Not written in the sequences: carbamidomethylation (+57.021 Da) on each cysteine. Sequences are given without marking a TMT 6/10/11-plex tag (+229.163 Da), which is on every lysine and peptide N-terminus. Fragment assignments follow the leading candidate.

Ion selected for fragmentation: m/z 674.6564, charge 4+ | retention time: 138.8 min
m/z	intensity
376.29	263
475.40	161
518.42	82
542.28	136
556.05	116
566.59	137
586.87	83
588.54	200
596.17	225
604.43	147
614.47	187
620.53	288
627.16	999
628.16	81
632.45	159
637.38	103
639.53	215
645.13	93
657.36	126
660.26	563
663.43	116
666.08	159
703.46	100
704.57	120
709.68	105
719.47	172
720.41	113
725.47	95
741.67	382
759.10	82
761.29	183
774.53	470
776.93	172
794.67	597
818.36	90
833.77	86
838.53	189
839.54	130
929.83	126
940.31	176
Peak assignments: 376.29 -> y1 +K, 475.40 -> y2 +V, 604.43 -> y3 +E, 719.47 -> y4 +D, 818.36 -> y5 +V, 588.54 -> y6^2+ +K, 645.13 -> y7^2+ +L, 709.68 -> y8^2+ +E, 929.83 -> y12^2+, 725.47 -> b5, 838.53 -> b6 +L, 704.57 -> b11^2+, 839.54 -> b6 isotope
Ranking:
#1 PGIVELPTLEELKVDEVK	very strong
Mods: only the fixed ones; Molecular formula: C115[13C]12H214N23[15N]3O36; Theoretical neutral mass: 2694.6028 Da; Precursor mass error: -2.3 ppm; Backbone bonds with an ion: 10 of 17; Source protein: NADH dehydrogenase [ubiquinone] 1 alpha subcomplex subunit 8 (NDUFA8, P51970); Protein positions: 2-19; Neutral mass: 2694.596 Da; Residues whose order the peaks leave open: P1-E5, P7-E10

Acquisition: The sample derives from Homo sapiens. Protease for the digest: trypsin. Fragmentation by CID; spectra measured on Orbitrap Fusion Lumos. Low-resolution MS/MS; allow 0.5 m/z on fragment masses.